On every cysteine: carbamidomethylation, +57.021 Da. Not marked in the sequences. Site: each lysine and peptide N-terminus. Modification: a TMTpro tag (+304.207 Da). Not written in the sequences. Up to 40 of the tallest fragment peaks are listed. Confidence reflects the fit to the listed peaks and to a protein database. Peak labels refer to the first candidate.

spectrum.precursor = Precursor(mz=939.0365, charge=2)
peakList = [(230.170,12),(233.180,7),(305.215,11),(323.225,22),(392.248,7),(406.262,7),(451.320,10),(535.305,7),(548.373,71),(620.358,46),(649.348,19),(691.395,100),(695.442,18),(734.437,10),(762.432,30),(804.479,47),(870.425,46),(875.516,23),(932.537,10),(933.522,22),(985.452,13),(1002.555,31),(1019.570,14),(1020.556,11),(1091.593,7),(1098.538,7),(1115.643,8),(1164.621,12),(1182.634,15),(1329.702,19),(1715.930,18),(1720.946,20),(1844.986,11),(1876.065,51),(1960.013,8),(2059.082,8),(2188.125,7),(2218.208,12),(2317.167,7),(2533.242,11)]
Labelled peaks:
m/z 548.37: y2
m/z 1002.56: y6
m/z 762.43: b4
m/z 875.52: b5
m/z 649.35: b3
m/z 1329.70: b9
m/z 695.44: y3
m/z 1182.63: b8
m/z 1019.57: b7
m/z 1164.62: b8-H2O
m/z 305.22: cleaved tag
m/z 451.32: y1
m/z 734.44: a4
m/z 932.54: b6
m/z 1115.64: y7
m/z 535.31: b2
m/z 406.26: b1
Assignment: TENLLGSYFPK
Probability correct: 0.99
Elemental formula: C75[13C]14H139N15[15N]4O24
Theoretical neutral mass: 1876.0591 Da
Precursor error: -0.4 ppm
Explained intensity: 39%
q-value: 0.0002
Residues whose order the peaks leave open: none

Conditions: The sample analysed here came from Rattus norvegicus. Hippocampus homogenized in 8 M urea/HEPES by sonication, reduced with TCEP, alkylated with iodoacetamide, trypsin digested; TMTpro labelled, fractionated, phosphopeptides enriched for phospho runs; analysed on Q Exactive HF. Conditions of this sample: material: hippocampus; time: young adult (8 weeks old at start); tmt mix: ethanol gavage and water gavage rats; fraction: 13. Peptides were produced with trypsin as the protease. The peptides were measured on Q Exactive HF.